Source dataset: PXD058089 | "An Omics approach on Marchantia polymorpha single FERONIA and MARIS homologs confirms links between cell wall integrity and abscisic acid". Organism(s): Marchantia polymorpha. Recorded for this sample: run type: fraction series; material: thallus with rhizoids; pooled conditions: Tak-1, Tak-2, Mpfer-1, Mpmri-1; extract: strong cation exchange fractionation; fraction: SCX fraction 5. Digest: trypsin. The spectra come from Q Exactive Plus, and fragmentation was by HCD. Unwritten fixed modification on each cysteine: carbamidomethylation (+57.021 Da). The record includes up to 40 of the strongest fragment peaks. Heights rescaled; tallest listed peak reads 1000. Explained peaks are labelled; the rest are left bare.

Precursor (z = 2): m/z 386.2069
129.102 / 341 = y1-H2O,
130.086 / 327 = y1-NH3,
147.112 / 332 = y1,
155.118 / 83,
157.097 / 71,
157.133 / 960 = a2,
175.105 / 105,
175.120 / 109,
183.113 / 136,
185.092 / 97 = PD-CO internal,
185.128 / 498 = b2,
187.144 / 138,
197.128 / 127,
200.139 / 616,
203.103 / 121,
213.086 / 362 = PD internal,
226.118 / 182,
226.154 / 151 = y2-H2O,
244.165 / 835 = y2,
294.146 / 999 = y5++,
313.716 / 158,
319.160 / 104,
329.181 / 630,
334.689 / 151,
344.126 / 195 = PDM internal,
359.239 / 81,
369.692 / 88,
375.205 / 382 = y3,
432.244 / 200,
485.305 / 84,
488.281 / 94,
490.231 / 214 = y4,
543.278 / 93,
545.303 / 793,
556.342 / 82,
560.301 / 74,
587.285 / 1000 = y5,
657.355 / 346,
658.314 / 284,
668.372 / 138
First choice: IAPDMPK
Confidence: 99%
PTMs: none
Molecular formula: C34H58N8O10S
Monoisotopic mass: 770.3997 Da
Precursor mass error: -0.5 ppm
Cleavages seen: 5 of 6
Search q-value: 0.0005